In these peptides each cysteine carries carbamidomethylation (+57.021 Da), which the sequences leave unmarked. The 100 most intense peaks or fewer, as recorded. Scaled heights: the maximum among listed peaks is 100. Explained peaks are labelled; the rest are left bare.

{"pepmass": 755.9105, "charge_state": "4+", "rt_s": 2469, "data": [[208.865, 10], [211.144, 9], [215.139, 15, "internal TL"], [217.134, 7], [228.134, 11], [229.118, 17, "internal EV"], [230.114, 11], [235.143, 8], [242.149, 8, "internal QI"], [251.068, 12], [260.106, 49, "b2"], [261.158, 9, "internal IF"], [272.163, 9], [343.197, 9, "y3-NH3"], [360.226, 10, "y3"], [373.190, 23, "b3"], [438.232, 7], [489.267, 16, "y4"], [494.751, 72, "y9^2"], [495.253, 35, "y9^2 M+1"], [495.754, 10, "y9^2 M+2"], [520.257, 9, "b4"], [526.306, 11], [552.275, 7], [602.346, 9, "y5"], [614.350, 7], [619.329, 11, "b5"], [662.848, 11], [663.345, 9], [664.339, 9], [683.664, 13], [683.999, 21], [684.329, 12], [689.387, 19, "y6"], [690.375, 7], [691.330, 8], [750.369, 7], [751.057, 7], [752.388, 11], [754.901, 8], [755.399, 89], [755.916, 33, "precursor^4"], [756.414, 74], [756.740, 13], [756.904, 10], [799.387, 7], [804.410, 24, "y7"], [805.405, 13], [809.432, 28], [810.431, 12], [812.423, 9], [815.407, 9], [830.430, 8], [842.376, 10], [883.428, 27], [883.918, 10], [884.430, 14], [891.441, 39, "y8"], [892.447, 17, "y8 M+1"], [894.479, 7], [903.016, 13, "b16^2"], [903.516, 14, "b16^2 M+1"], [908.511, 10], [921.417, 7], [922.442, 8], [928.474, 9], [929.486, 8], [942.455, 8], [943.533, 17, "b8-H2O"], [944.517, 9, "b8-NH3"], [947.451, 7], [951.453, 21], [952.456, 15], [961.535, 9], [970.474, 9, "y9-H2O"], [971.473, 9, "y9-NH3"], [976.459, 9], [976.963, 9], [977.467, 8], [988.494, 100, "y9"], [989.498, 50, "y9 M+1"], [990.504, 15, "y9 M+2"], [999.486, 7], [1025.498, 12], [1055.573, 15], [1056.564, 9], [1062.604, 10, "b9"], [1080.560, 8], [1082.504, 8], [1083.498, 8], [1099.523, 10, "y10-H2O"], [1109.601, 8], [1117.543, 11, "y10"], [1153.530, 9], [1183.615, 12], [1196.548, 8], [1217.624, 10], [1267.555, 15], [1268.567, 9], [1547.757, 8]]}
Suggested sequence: MQIFVKTLTGKTITLEVEPSDSIENVK
P(correct): 99%
Modifications: none | Formula: C134H226N32O44S | Theoretical neutral mass: 3019.6151 Da | Matched intensity: 45% | Bond coverage: 14 of 26 | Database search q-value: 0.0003 | Measured neutral mass: 3019.613 Da | Order not shown by the fragments: M1-Q2, K6-T9, G10-E16, N25-K27

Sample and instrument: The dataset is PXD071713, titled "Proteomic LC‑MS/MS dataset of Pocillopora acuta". The sample is from Pocillopora acuta. Conditions of this sample: material: whole larvae (pool of 10); time: stage 4 settler. The protein sample was treated with trypsin for digestion. Run on Q Exactive HF, fragmented with HCD.